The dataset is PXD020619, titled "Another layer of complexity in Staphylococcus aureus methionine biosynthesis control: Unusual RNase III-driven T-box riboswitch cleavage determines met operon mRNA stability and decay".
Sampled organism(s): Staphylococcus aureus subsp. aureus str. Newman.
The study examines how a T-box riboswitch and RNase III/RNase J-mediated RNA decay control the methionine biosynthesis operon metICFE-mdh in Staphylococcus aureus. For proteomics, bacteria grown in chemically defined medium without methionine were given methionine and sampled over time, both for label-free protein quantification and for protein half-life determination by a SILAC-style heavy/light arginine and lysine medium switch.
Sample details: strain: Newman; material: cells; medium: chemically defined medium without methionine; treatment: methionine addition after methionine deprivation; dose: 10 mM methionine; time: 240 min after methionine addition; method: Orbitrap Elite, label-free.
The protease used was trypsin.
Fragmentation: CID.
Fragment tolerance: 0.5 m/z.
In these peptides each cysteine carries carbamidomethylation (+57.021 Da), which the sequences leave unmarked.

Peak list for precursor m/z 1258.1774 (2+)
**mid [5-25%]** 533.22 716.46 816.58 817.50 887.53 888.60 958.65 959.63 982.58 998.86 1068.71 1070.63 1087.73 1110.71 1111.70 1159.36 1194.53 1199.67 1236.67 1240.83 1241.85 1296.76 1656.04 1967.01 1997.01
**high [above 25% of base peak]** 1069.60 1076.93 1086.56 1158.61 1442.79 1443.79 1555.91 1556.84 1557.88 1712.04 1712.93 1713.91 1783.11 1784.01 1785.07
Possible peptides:
1. TVYGVNVAGVLWGIQAAHEQFKK (0.99)
Mods: none
Monoisotopic mass: 2514.3383 Da
Error: +0.8 ppm
Matched intensity: 41%
Bonds covered: 12 of 22
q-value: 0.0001
Protein: Diacetyl reductase [(S)-acetoin forming] (butA, P66775)
Position in protein: 107-129
Annotation:
mz,ion
716.46,b7-NH3
816.58,y6
887.53,y7
958.65,y8
998.86,y18++
1068.71,y9-H2O
1069.60,y9-NH3
1070.63,y9-NH3 iso1
1076.93,y20++
1086.56,y9
1087.73,y9 iso1
1158.61,y21++
1199.67,y10
1241.85,b12-H2O
1442.79,y12
1555.91,y13
1712.04,y15
1783.11,y16